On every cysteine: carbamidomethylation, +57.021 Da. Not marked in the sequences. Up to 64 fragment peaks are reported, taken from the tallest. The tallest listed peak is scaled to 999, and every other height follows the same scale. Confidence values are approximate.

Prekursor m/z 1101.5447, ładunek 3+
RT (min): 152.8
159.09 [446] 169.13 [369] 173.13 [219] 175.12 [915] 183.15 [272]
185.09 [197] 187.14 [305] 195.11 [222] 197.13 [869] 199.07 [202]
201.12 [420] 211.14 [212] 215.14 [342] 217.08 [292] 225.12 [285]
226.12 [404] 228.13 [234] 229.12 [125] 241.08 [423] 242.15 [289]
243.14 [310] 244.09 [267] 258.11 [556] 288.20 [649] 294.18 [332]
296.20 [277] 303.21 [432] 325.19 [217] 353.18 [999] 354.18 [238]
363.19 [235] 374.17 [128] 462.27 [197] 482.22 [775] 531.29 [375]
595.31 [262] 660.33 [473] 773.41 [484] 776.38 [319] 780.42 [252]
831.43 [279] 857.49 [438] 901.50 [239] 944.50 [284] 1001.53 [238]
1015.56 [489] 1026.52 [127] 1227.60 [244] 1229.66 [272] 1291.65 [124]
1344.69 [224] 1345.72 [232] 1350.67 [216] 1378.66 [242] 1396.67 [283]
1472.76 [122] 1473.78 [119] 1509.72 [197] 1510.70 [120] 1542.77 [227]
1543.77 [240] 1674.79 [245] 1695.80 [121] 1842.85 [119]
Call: QLQELEDKQNADISAM(+15.99)QDTINKLENELR (confidence 0.90)
Modifications: oxidation on M16 | Molecular formula: C136H228N40O53S | Monoisotopic mass: 3301.6096 Da | Mass error: +0.8 ppm | Intensity explained: 34% | Bond coverage: 11 of 27 | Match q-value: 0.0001 | Source protein: Neurofilament light polypeptide (NEFL, A0ABI7YWN3) | Residues: 354-381 | Protein's organism: Felis catus | Observed mass: 3301.612 Da
Fragment assignments:
- 175.12: y1
- 225.12: b2-NH3
- 242.15: b2
- 288.20: y2
- 353.18: b3-NH3
- 482.22: b4-NH3
- 531.29: y4
- 595.31: b5-NH3
- 660.33: y5
- 773.41: y6
- 901.50: y7
- 1015.56: y8
- 1229.66: y10
- 1344.69: y11
- 1472.76: y12

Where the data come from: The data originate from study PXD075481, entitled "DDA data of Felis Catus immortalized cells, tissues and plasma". Source organism: Felis catus. Conditions of this sample: material: brain tissue; health: healthy. Digestion: trypsin. Fragment spectra were generated by HCD and measured on Q Exactive HF.